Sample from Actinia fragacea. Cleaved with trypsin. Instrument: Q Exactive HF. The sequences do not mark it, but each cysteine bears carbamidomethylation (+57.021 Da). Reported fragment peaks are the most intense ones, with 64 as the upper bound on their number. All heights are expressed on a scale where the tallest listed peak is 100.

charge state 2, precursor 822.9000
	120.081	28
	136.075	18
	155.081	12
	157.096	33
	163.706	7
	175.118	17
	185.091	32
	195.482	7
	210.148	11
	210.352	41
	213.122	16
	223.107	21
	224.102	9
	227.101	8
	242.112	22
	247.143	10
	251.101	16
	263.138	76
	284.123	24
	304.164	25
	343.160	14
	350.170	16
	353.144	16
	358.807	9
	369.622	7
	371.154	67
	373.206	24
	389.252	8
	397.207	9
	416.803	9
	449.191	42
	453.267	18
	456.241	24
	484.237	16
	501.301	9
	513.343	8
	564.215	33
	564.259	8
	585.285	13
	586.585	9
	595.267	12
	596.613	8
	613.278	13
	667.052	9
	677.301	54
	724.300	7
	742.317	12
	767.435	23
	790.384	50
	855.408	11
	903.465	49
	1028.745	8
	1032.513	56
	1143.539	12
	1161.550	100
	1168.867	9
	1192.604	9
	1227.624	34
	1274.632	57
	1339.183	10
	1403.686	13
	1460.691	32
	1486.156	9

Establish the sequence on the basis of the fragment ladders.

Precursor m/z = 822.9000, charge = 2+, neutral mass = 1643.785 Da.

y series (read from the C-terminus; start 19.018, water plus a proton):
y1 175.118: +156.100 = R
y3 449.191: +274.073 = maybe C(+57.02) + N; order not shown
y4 564.215: +115.024 = D
y5 677.301: +113.086 = L/I
y6 790.384: +113.083 = L/I
y7 903.465: +113.081 = L/I
y8 1032.513: +129.048 = E
y9 1161.550: +129.037 = E
y10 1274.632: +113.082 = L/I
y11 1403.686: +129.054 = E
y12 1460.691: +57.005 = G
Delta (MH+ - last y): 184.10 = maybe A + L/I, or P + S; order not shown

b series, N-terminal end first, starting from the mass of a proton (1.007):
b2 185.091: +184.084 = maybe P + S; order not shown
b3 242.112: +57.021 = G
b4 371.154: +129.042 = E
b5 484.237: +113.083 = L/I
b6 613.278: +129.041 = E
b7 742.317: +129.039 = E
b8 855.408: +113.091 = L/I

Combined: <184.084>GELEELLLD<274.073>R. These steps give only the mass of each gap. Read L as L or I.

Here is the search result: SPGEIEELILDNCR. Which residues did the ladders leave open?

184.084: SP, 184.085 by calculation
274.073: NC[Carbamidomethyl], 274.074 by calculation
Calculated mass 1643.782 Da; observed 1643.785 Da.

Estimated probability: 0.99
Fragment annotation: 175.118 is y1+; 449.191 is y3+; 564.215 is y4+; 677.301 is y5+; 790.384 is y6+; 903.465 is y7+; 1032.513 is y8+; 1161.550 is y9+; 1274.632 is y10+; 1403.686 is y11+; 1460.691 is y12+; 185.091 is b2+; 242.112 is b3+; 371.154 is b4+; 484.237 is b5+; 613.278 is b6+; 742.317 is b7+; 855.408 is b8+; 1143.539 is y9-H2O+; 224.102 is b3-H2O+; 353.144 is b4-H2O+; 595.267 is b6-H2O+; 157.096 is a2+; 343.160 is a4+; 456.241 is a5+; 585.285 is a6+; 155.081 is internal-PG; 284.123 is internal-PGE; 397.207 is internal-PGEI